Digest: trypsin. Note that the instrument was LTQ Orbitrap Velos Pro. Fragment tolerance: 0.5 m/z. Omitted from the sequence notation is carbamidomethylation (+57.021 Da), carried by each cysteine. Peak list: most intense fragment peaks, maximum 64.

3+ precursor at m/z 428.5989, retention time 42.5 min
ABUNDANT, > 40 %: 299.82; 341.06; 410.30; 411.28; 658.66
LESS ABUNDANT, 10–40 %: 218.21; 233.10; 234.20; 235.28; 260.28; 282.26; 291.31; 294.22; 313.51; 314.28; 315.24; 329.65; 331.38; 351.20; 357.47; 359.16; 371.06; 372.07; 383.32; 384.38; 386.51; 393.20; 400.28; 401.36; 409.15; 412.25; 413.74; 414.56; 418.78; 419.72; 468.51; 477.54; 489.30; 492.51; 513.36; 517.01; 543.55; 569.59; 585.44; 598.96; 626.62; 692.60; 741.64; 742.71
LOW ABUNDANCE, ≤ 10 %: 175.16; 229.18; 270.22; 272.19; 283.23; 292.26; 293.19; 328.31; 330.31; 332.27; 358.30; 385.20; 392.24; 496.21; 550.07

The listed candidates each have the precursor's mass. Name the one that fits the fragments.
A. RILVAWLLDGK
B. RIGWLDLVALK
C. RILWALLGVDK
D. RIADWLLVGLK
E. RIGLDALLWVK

The peptide is RIGWLDLVALK (B). In terms of matched b and y ions, the counts are 4 for A, 15 for B, 4 for C, 5 for D and 6 for E.

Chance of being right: 99%
Interpreted peaks: y2 +LK = 260.28, y3 +A = 331.38, y5 +LV = 543.55, y6 +D = 658.66, y6^2 = 329.65, y7^2 +L = 386.51, b2 +RI = 270.22, b5 +GWL = 626.62, b6 +D = 741.64, b8^2 +LV = 477.54, b10^2 +AL = 569.59, b6+i = 742.71